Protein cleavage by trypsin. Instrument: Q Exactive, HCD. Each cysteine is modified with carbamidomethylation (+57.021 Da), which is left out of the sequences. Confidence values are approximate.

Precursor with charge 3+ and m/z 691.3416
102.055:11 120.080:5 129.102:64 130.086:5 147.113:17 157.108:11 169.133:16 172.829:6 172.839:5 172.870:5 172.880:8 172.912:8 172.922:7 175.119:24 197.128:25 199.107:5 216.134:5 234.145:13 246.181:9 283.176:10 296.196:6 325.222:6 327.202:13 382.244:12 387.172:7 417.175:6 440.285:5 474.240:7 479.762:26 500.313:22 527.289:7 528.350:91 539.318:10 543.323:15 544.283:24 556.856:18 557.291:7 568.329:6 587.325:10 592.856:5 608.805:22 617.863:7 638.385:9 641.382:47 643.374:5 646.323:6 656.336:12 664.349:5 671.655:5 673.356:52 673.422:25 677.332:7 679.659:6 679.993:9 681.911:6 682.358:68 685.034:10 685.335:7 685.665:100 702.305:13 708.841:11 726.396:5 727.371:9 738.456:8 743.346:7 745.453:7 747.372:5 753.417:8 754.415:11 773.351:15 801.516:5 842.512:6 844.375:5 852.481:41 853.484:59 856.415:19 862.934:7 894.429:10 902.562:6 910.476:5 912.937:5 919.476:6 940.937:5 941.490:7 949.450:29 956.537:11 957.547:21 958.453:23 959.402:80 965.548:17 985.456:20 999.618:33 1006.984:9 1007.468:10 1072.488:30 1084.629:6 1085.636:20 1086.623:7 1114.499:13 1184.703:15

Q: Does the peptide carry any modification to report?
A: The answer is no.

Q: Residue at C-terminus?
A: Arginine [R].

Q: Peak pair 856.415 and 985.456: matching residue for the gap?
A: With a residue mass of 129.043, glutamate (E) matches the gap of 129.041.

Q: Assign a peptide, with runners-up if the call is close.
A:
  RQLEEAEEESQRINANR, very strong

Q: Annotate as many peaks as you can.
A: Imm-E = 102.055, y1-H2O = 157.108, y1 = 175.119, y4 = 474.240, y8(2+) = 479.762, b4 = 527.289, y9(2+) = 544.283, y5 = 587.325, y10(2+) = 608.805, b5 = 656.336, prec-H2O(3+) = 685.335, prec-NH3(3+) = 685.665, y12(2+) = 708.841, y6-NH3 = 726.396, b6 = 727.371, b12(2+) = 743.346, b7 = 856.415, y15(2+) = 894.429, b16-NH3(2+) = 940.937, y8-NH3 = 941.490, b16(2+) = 949.450, y16(2+) = 958.453, b8 = 985.456, b9 = 1114.499

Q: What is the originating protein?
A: Myosin-11 (MYH11, P35749), residues 1884 to 1900.

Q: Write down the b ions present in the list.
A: b4, b5, b6, b7, b8, b9, b12 and b16.

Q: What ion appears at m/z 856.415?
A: The signal at m/z 856.415 is annotated b7: the first 7 residues (RQLEEAE), charge 1+.